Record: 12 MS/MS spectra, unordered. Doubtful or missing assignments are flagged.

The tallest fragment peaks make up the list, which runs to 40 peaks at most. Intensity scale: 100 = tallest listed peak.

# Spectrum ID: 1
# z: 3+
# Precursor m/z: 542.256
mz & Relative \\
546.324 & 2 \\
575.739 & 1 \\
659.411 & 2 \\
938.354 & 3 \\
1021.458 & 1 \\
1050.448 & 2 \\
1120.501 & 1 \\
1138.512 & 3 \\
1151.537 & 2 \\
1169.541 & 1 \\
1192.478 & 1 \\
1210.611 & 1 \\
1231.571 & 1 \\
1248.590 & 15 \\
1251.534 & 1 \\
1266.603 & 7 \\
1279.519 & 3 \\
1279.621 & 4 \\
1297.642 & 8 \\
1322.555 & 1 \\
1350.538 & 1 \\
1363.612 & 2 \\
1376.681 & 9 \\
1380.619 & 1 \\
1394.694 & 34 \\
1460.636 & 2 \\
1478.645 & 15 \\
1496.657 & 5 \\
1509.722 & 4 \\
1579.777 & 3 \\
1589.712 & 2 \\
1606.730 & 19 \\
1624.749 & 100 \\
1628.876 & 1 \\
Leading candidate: not identified

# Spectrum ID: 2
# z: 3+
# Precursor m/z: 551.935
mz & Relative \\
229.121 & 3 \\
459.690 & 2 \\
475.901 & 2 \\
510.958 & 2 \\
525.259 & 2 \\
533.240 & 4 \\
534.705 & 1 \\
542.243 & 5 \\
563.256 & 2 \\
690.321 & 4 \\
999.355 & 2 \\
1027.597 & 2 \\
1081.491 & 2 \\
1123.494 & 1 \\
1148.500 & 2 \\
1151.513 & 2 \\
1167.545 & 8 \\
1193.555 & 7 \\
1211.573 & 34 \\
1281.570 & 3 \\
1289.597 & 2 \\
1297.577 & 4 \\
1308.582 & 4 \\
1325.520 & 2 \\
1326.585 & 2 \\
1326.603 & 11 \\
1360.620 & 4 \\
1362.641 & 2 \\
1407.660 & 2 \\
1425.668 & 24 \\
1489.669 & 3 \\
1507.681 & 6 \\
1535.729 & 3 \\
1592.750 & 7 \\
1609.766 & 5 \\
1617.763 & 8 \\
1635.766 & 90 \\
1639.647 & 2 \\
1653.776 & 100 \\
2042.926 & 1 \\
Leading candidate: EVVDPTKC(cam)NLLAEK + a potassium ion in place of a proton (+37.956 Da) (site open) [about even]
Fragment ions:
* 1653.776 = precursor
* 1211.573 = y(10)
* 1425.668 = y(12)
* 1326.603 = y(11)
* 1193.555 = y(10)-H2O
* 1507.681 = b(13)
* 1308.582 = y(11)-H2O
* 1489.669 = b(13)-H2O
* 229.121 = b(2)
* 1407.660 = y(12)-H2O

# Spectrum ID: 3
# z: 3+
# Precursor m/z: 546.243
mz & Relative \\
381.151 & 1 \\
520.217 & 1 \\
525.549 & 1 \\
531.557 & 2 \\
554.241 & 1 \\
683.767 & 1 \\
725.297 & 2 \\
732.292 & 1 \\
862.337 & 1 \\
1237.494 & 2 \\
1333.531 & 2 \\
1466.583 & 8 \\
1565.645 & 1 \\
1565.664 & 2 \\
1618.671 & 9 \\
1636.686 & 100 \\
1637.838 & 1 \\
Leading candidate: AVTEQGHELSNEER and a potassium ion in place of a proton (+37.956 Da), position not fixed by the fragments [about even]
Fragment ions:
* 1636.686 = precursor
* 1466.583 = y(12)
* 1565.664 = y(13)
* 1333.531 = b(12)
* 725.297 = y(12)-NH3++
* 381.151 = b(7)++

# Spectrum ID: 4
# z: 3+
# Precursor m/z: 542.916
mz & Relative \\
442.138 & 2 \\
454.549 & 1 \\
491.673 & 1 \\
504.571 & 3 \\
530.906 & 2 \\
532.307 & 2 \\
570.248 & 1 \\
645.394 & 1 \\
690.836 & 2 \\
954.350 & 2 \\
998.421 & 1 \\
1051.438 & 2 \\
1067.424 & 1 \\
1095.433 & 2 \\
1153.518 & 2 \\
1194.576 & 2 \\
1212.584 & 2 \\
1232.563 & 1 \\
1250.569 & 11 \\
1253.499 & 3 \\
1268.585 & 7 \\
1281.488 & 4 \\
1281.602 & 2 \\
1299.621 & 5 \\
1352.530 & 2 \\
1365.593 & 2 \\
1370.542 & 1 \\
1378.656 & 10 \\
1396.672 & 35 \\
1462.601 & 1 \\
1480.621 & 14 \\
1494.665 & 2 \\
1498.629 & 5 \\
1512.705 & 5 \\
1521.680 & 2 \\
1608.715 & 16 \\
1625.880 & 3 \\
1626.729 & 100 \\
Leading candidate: no confident match

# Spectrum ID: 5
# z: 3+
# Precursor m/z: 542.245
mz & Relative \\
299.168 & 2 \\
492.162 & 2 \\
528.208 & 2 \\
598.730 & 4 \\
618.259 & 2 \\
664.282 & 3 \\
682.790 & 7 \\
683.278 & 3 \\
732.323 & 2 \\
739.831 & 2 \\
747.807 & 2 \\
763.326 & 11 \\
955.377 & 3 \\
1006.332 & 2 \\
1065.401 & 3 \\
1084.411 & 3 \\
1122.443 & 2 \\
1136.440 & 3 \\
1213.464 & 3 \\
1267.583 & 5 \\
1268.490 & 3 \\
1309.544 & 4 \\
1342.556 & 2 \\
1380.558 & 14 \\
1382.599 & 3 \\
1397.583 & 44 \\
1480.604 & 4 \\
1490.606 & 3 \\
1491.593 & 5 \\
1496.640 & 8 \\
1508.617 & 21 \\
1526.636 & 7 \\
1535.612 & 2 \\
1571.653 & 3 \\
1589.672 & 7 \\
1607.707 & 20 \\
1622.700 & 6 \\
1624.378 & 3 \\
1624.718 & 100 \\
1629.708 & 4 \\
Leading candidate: VQALEEANNDLENK with a potassium ion in place of a proton (+37.956 Da) (unlocalised) [highly likely]
Fragment ions:
* 1624.718 = precursor
* 1397.583 = y(12)
* 1508.617 = y(13)-NH3
* 1380.558 = y(12)-NH3
* 763.326 = y(13)++
* 598.730 = y(10)-NH3++
* 1309.544 = y(11)-NH3
* 1084.411 = y(9)
* 955.377 = y(8)
* 1213.464 = y(10)
* 1122.443 = b(10)
* 299.168 = b(3)

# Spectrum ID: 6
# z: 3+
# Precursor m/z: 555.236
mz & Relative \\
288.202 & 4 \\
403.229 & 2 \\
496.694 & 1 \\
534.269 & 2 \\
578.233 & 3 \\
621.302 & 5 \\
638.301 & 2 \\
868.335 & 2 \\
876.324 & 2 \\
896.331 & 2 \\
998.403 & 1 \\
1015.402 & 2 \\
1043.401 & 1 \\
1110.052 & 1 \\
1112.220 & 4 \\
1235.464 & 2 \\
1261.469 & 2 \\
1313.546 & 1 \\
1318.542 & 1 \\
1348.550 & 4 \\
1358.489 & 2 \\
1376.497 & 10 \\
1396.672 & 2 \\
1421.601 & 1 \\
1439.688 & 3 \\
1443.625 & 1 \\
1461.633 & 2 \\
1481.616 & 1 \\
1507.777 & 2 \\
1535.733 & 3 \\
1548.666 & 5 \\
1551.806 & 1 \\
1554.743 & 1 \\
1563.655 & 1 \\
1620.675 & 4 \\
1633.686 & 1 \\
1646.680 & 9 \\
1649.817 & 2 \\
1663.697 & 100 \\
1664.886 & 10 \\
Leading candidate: DSLLQDGEFSMDLR, carrying a calcium ion in place of two protons (+37.947 Da) at an undetermined site [highly likely]
Fragment ions:
* 1663.697 = precursor
* 1376.497 = b(12)
* 1548.666 = y(13)
* 621.302 = y(5)
* 288.202 = y(2)
* 1348.550 = y(11)
* 896.331 = b(8)
* 534.269 = y(4)
* 1461.633 = y(12)
* 403.229 = y(3)
* 1015.402 = a(9)
* 1261.469 = b(11)
* 868.335 = a(8)
* 1358.489 = b(12)-H2O
* 1235.464 = y(10)
* 1043.401 = b(9)
* 1443.625 = y(12)-H2O
* 496.694 = y(8)++

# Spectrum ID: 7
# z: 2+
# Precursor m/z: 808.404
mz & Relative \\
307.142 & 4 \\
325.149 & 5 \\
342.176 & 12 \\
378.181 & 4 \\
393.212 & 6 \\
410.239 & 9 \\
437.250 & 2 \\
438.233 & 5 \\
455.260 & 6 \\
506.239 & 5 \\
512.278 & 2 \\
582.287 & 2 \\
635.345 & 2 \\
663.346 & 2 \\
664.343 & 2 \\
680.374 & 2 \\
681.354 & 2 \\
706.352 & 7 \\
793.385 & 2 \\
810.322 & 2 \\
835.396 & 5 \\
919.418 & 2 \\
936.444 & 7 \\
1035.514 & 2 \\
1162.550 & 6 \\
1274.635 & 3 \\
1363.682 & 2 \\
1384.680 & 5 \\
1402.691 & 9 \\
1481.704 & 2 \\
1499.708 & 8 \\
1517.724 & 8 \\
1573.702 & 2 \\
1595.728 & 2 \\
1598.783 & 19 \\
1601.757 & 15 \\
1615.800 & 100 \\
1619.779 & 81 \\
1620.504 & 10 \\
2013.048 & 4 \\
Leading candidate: unknown

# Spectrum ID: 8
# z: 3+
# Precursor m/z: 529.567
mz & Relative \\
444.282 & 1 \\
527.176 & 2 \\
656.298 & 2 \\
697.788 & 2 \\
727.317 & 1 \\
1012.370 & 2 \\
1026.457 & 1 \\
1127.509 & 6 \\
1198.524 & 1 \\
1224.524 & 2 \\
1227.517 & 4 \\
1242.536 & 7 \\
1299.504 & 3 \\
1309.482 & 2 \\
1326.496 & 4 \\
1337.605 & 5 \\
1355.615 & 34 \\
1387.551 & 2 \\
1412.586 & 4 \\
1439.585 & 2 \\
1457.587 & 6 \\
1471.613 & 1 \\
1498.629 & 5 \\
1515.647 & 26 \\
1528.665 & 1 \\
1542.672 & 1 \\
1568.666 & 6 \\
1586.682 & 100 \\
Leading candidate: AC(cam)LDTAVENMPSLK with a calcium ion in place of two protons (+37.947 Da) (unlocalised) [highly likely]
Fragment ions:
* 1586.682 = precursor
* 1355.615 = y(12)
* 1515.647 = y(13)
* 1242.536 = y(11)
* 1127.509 = y(10)
* 1337.605 = y(12)-H2O
* 1498.629 = y(13)-NH3
* 1012.370 = b(9)
* 1224.524 = y(11)-H2O
* 1309.482 = b(12)-H2O
* 444.282 = y(4)
* 1026.457 = y(9)

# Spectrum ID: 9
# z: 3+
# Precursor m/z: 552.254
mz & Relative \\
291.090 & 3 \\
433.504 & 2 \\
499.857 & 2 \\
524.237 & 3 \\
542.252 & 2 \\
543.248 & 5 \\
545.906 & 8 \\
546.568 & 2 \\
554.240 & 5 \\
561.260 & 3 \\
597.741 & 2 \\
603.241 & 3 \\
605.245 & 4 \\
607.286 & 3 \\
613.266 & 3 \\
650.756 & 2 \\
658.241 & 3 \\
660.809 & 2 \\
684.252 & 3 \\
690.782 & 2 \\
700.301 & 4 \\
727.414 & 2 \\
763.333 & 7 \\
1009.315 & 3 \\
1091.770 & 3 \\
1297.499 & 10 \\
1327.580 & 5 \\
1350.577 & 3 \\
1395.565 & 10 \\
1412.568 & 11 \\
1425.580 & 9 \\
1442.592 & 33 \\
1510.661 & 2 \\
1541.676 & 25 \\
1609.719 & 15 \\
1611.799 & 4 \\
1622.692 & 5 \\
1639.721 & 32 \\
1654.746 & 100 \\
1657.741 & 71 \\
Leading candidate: IVDDWANDGWGLKK, carrying a potassium ion in place of a proton (+37.956 Da) at an undetermined site [less likely]
Fragment ions:
* 1442.592 = y(12)
* 1541.676 = y(13)
* 1425.580 = y(12)-NH3
* 1327.580 = y(11)

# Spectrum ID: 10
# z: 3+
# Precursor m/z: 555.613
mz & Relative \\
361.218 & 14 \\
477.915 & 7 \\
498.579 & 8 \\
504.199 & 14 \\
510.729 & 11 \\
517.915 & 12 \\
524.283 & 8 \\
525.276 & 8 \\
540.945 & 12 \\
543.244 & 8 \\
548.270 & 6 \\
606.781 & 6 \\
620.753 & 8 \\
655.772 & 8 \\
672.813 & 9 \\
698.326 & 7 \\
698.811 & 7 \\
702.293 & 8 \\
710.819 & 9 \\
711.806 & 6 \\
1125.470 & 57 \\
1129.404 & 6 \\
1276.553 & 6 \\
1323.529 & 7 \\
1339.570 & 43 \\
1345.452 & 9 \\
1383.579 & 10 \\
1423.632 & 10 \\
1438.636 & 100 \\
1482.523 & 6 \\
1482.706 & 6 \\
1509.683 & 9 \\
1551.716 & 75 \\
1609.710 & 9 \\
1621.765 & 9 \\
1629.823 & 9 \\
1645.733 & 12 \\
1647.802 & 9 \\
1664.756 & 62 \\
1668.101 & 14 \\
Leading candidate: none found

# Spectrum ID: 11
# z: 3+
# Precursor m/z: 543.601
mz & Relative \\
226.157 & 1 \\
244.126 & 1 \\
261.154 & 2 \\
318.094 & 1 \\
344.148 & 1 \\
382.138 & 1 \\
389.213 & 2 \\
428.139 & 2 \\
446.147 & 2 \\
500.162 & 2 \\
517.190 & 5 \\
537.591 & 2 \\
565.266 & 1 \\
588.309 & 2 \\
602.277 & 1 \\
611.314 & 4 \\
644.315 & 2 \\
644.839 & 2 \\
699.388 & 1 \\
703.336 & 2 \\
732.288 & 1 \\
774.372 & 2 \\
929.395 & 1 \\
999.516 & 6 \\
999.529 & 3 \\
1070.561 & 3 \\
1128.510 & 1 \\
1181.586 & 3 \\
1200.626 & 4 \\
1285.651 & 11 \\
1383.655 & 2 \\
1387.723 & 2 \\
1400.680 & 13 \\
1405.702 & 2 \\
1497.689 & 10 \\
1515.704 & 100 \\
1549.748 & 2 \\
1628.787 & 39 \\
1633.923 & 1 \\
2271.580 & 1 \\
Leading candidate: LN(deam)DSQAPKADAQQNK [highly likely]; alternatively LNDSQAPKADAQQNK with an M+1 precursor [less likely]
Fragment ions, assuming the first:
* 1515.704 = y(14)
* 1628.787 = precursor
* 1400.680 = y(13)
* 1285.651 = y(12)
* 1497.689 = y(14)-H2O
* 999.516 = y(9)
* 611.314 = internal-PKADAQ
* 1070.561 = y(10)
* 1181.586 = y(11)-NH3
* 537.591 = precursor-H2O+++
* 261.154 = y(2)
* 1383.655 = y(13)-NH3
* 703.336 = y(6)
* 588.309 = y(5)
* 389.213 = y(3)
* 774.372 = y(7)
* 244.126 = y(2)-NH3
* 344.148 = b(3)
* 318.094 = internal-N(deam)DS

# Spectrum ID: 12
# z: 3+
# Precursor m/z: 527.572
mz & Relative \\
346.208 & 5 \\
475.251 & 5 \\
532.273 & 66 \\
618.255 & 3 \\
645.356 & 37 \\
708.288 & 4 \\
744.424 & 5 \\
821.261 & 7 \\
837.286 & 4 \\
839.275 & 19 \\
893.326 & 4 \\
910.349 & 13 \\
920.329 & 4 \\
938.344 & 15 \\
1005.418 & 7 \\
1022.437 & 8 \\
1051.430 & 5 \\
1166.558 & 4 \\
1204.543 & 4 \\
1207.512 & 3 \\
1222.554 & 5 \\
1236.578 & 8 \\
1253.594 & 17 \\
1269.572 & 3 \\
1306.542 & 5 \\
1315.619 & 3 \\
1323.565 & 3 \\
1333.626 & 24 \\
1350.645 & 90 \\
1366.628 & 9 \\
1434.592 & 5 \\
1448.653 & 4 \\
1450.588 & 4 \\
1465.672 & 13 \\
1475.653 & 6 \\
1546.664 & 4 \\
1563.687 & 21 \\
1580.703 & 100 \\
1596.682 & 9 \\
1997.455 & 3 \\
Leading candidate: unidentified

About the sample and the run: Biological source: Homo sapiens. The protein sample was treated with trypsin for digestion. Note that the instrument was Q Exactive. Charge deconvolution was applied to those fragments whose charge was readable.